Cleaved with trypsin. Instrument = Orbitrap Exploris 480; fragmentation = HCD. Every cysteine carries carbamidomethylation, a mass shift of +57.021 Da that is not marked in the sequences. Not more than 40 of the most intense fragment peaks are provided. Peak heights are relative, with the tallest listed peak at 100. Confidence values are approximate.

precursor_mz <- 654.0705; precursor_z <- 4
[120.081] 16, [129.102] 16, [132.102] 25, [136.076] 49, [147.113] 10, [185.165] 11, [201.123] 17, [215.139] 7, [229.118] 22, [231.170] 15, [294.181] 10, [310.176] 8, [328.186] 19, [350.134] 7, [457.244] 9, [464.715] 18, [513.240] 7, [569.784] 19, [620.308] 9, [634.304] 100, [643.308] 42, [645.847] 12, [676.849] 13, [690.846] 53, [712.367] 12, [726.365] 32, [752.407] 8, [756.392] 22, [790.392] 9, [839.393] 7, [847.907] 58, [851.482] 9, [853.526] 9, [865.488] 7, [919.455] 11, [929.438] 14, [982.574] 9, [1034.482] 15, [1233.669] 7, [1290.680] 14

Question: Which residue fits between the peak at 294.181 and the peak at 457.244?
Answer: Delta = 163.063; match: tyrosine (Y) (residue mass 163.063).

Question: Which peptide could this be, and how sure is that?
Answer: RGQEEGRDPLELAQDYIGEYFK
Posterior probability: 99%

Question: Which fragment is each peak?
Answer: 120.081 (immonium F); 129.102 (y1-H2O); 136.076 (immonium Y); 147.113 (y1); 294.181 (y2); 350.134 (internal GEY); 457.244 (y3); 464.715 (b8²⁺); 513.240 (b9²⁺); 569.784 (b10²⁺); 634.304 (b11²⁺); 643.308 (y5); 690.846 (b12²⁺); 726.365 (b13²⁺); 756.392 (y6); 790.392 (b14²⁺); 839.393 (b15-NH3²⁺); 847.907 (b15²⁺); 919.455 (y7); 929.438 (b16²⁺); 1034.482 (y8)